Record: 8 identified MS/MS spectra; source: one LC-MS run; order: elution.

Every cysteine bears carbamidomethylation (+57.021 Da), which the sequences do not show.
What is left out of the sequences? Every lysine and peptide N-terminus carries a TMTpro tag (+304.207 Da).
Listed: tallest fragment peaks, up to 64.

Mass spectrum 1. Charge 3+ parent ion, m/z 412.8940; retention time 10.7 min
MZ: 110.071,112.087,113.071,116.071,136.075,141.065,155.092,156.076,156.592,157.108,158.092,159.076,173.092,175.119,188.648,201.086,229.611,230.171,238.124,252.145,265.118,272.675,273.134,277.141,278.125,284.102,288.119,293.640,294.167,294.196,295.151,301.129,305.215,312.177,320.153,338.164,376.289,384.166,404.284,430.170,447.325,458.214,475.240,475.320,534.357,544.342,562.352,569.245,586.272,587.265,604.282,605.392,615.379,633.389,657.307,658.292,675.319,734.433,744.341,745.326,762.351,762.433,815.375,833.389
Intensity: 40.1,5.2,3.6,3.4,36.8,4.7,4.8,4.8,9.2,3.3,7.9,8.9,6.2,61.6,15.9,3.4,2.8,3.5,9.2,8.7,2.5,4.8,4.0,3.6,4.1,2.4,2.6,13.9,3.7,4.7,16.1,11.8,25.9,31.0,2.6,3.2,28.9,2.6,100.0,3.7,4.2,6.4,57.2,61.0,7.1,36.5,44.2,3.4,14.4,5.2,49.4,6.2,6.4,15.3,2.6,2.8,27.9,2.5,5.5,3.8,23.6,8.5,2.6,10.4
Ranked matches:
- VASAEYHR: 0.99
What each peak is:
404.284  b_1
175.119  y_1
475.320  b_2
475.240  y_3
604.282  y_4
562.352  b_3
110.071  immonium H
136.075  immonium Y
544.342  b_3-H2O
312.177  y_2
376.289  a_1
675.319  y_5
305.215  cleaved tag
762.351  y_6
295.151  y_2-NH3
633.389  b_4
586.272  y_4-H2O
293.640  y_4-H2O++
301.129  internal YH
833.389  y_7
156.592  y_2++
238.124  y_3++
159.076  internal AS
762.433  b_5
158.092  y_1-NH3
534.357  a_3
458.214  y_3-NH3
615.379  b_4-H2O
605.392  a_4
173.092  internal AE-CO
744.341  y_6-H2O
112.087  immonium R-NH3
141.065  internal AS-H2O
447.325  a_2
273.134  internal YH-CO
745.326  y_6-NH3
430.170  internal EYH
294.167  y_2-H2O
201.086  internal AE
157.108  y_1-H2O
338.164  y_5++
658.292  y_5-NH3
229.611  y_3-NH3++
288.119  internal SAE
657.307  y_5-H2O
815.375  y_7-H2O
734.433  a_5

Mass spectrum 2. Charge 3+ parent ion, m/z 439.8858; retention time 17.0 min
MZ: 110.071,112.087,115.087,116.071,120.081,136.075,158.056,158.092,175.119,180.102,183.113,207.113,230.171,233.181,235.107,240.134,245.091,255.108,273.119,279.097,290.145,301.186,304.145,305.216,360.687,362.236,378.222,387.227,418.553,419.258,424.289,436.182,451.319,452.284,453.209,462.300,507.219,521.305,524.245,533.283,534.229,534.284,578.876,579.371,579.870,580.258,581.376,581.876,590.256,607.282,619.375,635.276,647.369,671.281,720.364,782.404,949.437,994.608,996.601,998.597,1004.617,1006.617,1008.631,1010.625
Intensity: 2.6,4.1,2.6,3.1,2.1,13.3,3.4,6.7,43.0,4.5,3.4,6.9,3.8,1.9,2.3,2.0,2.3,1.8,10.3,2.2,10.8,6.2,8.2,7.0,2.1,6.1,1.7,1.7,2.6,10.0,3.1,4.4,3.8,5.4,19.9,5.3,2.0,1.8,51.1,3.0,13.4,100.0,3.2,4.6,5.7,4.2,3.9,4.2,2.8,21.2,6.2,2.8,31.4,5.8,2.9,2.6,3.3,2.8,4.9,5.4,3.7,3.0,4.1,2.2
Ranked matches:
- GGDLM(+15.99)AYDR: 0.99
What each peak is:
534.284  b_3
524.245  y_4
175.119  y_1
647.369  b_4
607.282  y_5-CH4SO
453.209  y_3
136.075  immonium Y
290.145  y_2
273.119  y_2-NH3
419.258  b_2
305.216  cleaved tag
207.113  internal AY-CO
158.092  y_1-NH3
619.375  a_4
362.236  b_1
671.281  y_5
436.182  y_3-NH3
112.087  immonium R-NH3
720.364  y_6-CH4SO
418.553  precursor-CH4SO+++
235.107  internal AY
279.097  internal YD
507.219  y_4-NH3

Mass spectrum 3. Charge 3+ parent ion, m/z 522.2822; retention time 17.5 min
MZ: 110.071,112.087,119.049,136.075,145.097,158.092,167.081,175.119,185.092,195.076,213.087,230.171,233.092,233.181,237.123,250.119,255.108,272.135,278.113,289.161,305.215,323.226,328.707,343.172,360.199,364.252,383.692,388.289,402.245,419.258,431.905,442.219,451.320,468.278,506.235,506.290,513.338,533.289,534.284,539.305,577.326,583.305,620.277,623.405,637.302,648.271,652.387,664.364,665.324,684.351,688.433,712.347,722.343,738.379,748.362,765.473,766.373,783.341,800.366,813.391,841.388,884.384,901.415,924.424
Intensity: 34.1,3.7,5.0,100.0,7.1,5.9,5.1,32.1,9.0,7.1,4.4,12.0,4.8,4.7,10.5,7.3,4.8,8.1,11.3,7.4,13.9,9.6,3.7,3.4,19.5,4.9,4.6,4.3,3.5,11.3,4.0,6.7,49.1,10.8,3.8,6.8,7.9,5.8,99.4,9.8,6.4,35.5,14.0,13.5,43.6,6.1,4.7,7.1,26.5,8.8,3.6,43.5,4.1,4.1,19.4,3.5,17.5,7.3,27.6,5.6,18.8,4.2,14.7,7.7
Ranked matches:
- YDEETTAK: 0.98
What each peak is:
136.075  immonium Y
451.320  y_1
712.347  b_3
583.305  b_2
841.388  b_4
305.215  cleaved tag
623.405  y_3
468.278  b_1
684.351  a_3
924.424  b_5-H2O
813.391  a_4

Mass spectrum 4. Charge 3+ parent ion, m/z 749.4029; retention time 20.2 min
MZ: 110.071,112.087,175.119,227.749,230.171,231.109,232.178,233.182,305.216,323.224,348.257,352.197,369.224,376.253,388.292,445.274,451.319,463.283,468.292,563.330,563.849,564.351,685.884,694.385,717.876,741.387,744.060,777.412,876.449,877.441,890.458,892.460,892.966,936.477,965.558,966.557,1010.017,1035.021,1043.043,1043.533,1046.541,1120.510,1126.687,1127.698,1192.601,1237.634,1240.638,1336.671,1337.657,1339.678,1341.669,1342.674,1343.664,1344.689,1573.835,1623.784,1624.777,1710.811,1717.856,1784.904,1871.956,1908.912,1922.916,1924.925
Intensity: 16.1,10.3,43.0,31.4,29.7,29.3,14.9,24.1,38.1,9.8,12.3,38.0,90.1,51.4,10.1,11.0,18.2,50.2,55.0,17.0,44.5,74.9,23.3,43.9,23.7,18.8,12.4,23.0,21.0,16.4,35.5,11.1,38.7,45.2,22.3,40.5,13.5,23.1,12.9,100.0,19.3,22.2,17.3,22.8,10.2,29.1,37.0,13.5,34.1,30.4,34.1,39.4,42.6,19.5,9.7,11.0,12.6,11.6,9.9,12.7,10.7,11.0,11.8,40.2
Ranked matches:
- ASPNSDEDKPEVPPR: 0.99
What each peak is:
369.224  y_3
468.292  y_4
376.253  b_1
463.283  b_2
563.849  y_7++
694.385  y_6
175.119  y_1
305.216  cleaved tag
352.197  y_3-NH3
685.884  y_9++
1127.698  y_7 13C
1120.510  b_8
1126.687  y_7
348.257  a_1
892.460  y_13++
445.274  b_2-H2O
112.087  immonium R-NH3

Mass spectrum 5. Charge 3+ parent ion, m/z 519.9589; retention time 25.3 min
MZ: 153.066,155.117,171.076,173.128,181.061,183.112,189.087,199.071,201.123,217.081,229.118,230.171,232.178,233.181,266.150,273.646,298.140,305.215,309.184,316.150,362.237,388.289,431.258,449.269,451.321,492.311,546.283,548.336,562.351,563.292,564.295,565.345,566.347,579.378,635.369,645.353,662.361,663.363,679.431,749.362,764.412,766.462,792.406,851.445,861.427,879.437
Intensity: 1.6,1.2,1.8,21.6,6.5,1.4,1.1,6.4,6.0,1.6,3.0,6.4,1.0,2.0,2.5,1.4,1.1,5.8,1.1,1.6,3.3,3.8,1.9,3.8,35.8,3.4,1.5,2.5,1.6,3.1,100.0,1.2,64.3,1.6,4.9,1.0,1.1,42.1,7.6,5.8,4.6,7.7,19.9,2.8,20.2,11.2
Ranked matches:
- GSDVESLDK: 0.99
What each peak is:
564.295  b_3
566.347  y_2
663.363  b_4
451.321  y_1
173.128  internal SL-CO
861.427  b_6-H2O
792.406  b_5
879.437  b_6
766.462  y_4
679.431  y_3
199.071  internal ES-H2O
201.123  internal SL
305.215  cleaved tag
635.369  a_4
764.412  a_5
449.269  b_2
362.237  b_1
229.118  internal VE
851.445  a_6
548.336  y_2-H2O
431.258  b_2-H2O
316.150  internal VES
217.081  internal ES
546.283  b_3-H2O
183.112  internal SL-H2O
189.087  internal ES-CO
298.140  internal VES-H2O
645.353  b_4-H2O

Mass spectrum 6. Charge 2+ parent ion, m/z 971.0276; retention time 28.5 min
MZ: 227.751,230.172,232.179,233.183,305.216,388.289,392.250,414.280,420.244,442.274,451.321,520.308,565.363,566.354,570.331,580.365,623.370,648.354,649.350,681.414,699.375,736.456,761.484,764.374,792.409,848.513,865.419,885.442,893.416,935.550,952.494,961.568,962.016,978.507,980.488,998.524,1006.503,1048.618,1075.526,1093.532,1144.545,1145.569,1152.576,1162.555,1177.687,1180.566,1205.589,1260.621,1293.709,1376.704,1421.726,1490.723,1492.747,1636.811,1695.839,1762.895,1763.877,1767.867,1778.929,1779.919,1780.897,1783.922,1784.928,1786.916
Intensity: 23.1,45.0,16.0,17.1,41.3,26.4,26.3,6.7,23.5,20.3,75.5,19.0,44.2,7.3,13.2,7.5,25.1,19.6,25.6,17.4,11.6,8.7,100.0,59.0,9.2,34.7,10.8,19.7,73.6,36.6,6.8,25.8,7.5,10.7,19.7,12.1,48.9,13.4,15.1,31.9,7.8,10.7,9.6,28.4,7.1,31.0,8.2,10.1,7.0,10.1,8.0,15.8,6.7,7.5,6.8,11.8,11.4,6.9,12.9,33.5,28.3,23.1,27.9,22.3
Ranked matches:
- SQEDEISSPVNK: 0.99
What each peak is:
761.484  y_4
451.321  y_1
893.416  b_5
764.374  b_4
1006.503  b_6
565.363  y_2
305.216  cleaved tag
935.550  y_6
848.513  y_5
1093.532  b_7
1180.566  b_8
1162.555  b_8-H2O
392.250  b_1
649.350  b_3
520.308  b_2
1490.723  b_11
1075.526  b_7-H2O
1048.618  y_7
865.419  a_5
978.507  a_6
1376.704  b_10
1152.576  a_8
1421.726  y_10
962.016  precursor-H2O++
1177.687  y_8

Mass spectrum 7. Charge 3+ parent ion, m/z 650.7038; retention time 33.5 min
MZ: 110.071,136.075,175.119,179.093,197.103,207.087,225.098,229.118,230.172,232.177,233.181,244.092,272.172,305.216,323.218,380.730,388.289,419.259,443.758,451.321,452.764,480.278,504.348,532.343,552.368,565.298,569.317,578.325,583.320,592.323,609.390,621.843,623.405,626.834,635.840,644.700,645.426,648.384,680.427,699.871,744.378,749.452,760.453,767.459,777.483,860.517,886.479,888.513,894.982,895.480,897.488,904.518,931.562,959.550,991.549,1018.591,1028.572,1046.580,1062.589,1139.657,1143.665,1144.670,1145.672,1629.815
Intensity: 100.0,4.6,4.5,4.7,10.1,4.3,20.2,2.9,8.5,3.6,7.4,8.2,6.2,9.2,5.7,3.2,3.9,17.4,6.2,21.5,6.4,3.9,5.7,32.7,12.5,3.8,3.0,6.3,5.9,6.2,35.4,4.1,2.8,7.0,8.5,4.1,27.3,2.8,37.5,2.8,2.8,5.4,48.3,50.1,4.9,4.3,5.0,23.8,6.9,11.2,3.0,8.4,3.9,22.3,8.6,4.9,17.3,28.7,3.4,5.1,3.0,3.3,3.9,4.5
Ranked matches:
- NLLDQASHSAGTK: 0.99
What each peak is:
110.071  immonium H
767.459  y_5
760.453  b_4
680.427  y_4
609.390  y_3
532.343  b_2
1046.580  b_7
645.426  b_3
888.513  b_5
959.550  b_6
451.321  y_1
225.098  internal SH
419.259  b_1
1028.572  b_7-H2O
552.368  y_2
197.103  internal SH-CO
305.216  cleaved tag
991.549  y_7
635.840  b_9++
904.518  y_6
244.092  internal DQ
626.834  b_9-H2O++
452.764  y_6++
592.323  b_8++
443.758  y_6-H2O++
583.320  b_8-H2O++
504.348  a_2
749.452  y_5-H2O
1018.591  a_7
860.517  a_5
207.087  internal SH-H2O
644.700  precursor-H2O+++
1062.589  y_8
229.118  internal LD
699.871  b_11++

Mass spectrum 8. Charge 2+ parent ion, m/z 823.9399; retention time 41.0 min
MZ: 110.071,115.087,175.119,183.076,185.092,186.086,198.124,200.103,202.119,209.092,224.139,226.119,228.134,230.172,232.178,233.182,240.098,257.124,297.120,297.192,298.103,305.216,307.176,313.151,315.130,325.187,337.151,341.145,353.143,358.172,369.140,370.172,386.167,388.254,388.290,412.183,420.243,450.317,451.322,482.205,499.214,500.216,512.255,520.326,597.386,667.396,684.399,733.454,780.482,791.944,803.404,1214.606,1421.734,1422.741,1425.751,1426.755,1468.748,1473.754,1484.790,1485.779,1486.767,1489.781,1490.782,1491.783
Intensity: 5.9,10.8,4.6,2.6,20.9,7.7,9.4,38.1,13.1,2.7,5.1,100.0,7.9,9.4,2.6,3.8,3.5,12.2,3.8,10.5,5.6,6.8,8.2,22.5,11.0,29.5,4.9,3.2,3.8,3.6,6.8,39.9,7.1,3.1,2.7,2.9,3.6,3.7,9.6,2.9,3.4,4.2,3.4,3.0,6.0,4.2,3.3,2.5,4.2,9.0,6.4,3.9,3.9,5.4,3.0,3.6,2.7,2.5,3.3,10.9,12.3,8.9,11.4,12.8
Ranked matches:
- M(+15.99)WNDLSEK: 0.90
What each peak is:
451.322  y_1
791.944  precursor-CH4SO++
305.216  cleaved tag
803.404  b_4-CH4SO
667.396  y_3
780.482  y_4

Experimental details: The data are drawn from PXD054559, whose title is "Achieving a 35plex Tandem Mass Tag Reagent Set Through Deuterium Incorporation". Taxon: Homo sapiens. Experimental condition: material: cells. enzyme=trypsin. Precursor fragmentation: HCD.